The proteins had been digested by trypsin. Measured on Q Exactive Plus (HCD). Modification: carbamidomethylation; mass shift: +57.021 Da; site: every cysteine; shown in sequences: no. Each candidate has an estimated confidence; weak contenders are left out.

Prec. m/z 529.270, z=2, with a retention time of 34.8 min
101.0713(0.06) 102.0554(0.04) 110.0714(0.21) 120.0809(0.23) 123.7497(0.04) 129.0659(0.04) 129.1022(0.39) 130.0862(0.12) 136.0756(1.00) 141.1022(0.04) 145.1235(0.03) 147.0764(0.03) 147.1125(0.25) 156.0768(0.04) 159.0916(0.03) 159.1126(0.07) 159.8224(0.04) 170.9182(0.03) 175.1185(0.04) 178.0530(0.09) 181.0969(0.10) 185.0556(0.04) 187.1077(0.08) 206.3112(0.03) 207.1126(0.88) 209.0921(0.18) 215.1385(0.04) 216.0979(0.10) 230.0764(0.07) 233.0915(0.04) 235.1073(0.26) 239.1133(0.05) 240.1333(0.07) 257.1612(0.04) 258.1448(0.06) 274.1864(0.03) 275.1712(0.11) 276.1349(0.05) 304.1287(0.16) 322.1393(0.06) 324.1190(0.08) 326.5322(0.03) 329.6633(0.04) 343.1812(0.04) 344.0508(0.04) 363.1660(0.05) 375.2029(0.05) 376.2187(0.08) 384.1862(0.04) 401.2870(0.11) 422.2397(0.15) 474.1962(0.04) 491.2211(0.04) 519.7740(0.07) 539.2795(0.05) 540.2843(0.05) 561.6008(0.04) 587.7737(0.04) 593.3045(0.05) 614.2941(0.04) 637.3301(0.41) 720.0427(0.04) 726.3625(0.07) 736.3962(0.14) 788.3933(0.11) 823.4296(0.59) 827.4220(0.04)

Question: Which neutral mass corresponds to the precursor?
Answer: A neutral mass of 1056.525 Da follows from (m/z − 1.00728) × 2.

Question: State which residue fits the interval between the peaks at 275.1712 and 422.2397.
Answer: The gap comes to 147.0685. The residue that fits is phenylalanine (F), residue mass 147.0684.

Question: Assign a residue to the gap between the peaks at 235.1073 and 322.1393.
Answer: The match is serine (S): gap 87.0320, residue mass 87.0320.

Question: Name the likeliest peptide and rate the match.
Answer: AYSVSQFQK
Certainty: firm, 99%
Runners-up: nothing close

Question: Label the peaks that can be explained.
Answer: immonium Q = 101.0713; immonium F = 120.0809; y1-H2O = 129.1022; y1-NH3 = 130.0862; immonium Y = 136.0756; y1 = 147.1125; int(SV-CO) = 159.1126; int(SV) = 187.1077; a2 = 207.1126; int(SQ) = 216.0979; b2 = 235.1073; y2-H2O = 257.1612; y2-NH3 = 258.1448; y2 = 275.1712; int(QF) = 276.1349; b3-H2O = 304.1287; b3 = 322.1393; int(SQF) = 363.1660; y3 = 422.2397; int(SQFQ) = 491.2211; y5 = 637.3301; y6 = 736.3962; y7 = 823.4296